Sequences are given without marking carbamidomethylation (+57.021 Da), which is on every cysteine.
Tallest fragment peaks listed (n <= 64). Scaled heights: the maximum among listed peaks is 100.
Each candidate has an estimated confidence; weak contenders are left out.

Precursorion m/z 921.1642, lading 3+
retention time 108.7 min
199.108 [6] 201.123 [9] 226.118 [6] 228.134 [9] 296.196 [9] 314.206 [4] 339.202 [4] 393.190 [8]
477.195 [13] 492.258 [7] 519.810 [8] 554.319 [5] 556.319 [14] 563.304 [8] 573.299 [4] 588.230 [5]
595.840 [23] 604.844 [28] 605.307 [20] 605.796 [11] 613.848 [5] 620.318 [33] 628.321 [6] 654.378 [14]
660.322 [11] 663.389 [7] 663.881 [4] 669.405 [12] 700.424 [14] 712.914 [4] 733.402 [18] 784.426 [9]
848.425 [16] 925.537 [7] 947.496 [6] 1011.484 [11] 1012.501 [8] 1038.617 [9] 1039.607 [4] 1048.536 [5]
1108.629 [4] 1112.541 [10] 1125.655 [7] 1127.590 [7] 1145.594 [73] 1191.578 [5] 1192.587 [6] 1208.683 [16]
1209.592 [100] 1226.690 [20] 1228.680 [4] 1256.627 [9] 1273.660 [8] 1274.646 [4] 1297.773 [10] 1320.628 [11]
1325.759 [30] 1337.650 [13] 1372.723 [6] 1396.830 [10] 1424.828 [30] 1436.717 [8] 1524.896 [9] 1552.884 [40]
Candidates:
1. LSLMVRPQLSTVVQPTYDIGAVAM(+15.99)R, probability 99%
Modified residues: oxidation on M24
Mass error: +1.5 ppm
Explained intensity: 90%
Protein match: Catabolite control protein A (BATR1942_12680, A0ABM5M003)
Residues: 280-304
Observed mass: 2760.471 Da
Order not fixed by the main ion series: L1-S2, M4-R6, P7-Q8, A23-R25
Interpreted peaks: 393.190 [y3+], 492.258 [y4+], 563.304 [y5+], 620.318 [y6+], 733.402 [y7+], 848.425 [y8+], 1011.484 [y9+], 1112.541 [y10+], 1209.592 [y11+], 605.307 [y11++], 1337.650 [y12+], 1436.717 [y13+], 201.123 [b2+], 314.206 [b3+], 700.424 [b6+], 925.537 [b8+], 1038.617 [b9+], 519.810 [b9++], 1125.655 [b10+], 1226.690 [b11+], 613.848 [b11++], 1325.759 [b12+], 663.389 [b12++], 1424.828 [b13+], 712.914 [b13++], 1552.884 [b14+], 556.319 [y6-CH4SO+], 669.405 [y7-CH4SO+], 784.426 [y8-CH4SO+], 947.496 [y9-CH4SO+], 1048.536 [y10-CH4SO+], 1145.594 [y11-CH4SO+], 1191.578 [y11-H2O+], 573.299 [y11-CH4SO++], 1273.660 [y12-CH4SO+], 1320.628 [y12-NH3+], 660.322 [y12-H2O++], 1372.723 [y13-CH4SO+], 296.196 [b3-H2O+], 1108.629 [b10-NH3+], 554.319 [b10-H2O++], 1208.683 [b11-H2O+], 604.844 [b11-H2O++], 654.378 [b12-H2O++], 1297.773 [a12+], 1396.830 [a13+], 1524.896 [a14+], 199.108 [internal-PT], 226.118 [internal-PQ], 228.134 [internal-VQ], 339.202 [internal-PQL], 477.195 [internal-PTYD], 1192.587 [y11-H2O+ iso1]

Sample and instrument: Sample organism: Bacillus atrophaeus ATCC 9372. The sample: strain: ATCC 9372; material: spores; extract: SDS-PAGE single band, trypsin digest. Protease used: trypsin. Source instrument: Q Exactive HF.